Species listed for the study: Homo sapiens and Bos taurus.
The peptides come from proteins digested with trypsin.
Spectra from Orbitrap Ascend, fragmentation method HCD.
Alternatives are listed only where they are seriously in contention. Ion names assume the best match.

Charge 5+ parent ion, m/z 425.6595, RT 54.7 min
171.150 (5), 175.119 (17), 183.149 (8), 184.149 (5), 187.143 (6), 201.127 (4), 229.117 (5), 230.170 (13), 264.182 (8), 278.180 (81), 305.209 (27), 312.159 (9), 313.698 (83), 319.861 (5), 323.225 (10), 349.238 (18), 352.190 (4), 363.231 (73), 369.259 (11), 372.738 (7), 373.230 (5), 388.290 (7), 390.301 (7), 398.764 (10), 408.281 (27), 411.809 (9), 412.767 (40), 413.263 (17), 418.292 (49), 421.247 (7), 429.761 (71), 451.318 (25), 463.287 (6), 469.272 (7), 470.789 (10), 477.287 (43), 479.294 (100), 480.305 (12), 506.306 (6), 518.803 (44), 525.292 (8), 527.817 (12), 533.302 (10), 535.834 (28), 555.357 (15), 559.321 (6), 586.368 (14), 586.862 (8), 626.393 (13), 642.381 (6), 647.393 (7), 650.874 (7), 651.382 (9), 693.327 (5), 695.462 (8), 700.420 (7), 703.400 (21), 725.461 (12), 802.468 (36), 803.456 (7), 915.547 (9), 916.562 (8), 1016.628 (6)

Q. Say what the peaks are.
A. y5^2 at 479.294, b3^2 at 313.698, b2^2 at 278.180, b4^2 at 363.231, y4^2 at 429.761, b1 at 418.292, b7-H2O^2 at 518.803, b6^2 at 477.287, b5^2 at 412.767, y6^2 at 535.834, y1 at 451.318, b2 at 555.357, y7^2 at 586.368, b3 at 626.393, b4 at 725.461, b7^2 at 527.817, y5-NH3^2 at 470.789, y3^2 at 372.738, y4-NH3^2 at 421.247, y8^2 at 650.874, a1 at 390.301, y9^2 at 700.420, y8-NH3^2 at 642.381, internal-VE at 229.117, y5^3 at 319.861

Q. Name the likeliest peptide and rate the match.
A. [+304.2071]-LHAVVETLVNHRK[+304.2071]
ID confidence: confident

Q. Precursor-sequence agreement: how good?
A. Against the calculated m/z of 425.6638, the error is -10.0 ppm.

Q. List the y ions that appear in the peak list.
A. y1, y3, y4, y5, y6, y7, y8 and y9.

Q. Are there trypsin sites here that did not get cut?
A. missed=1; after R12.

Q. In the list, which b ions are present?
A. b1, b2, b3, b4, b5, b6 and b7.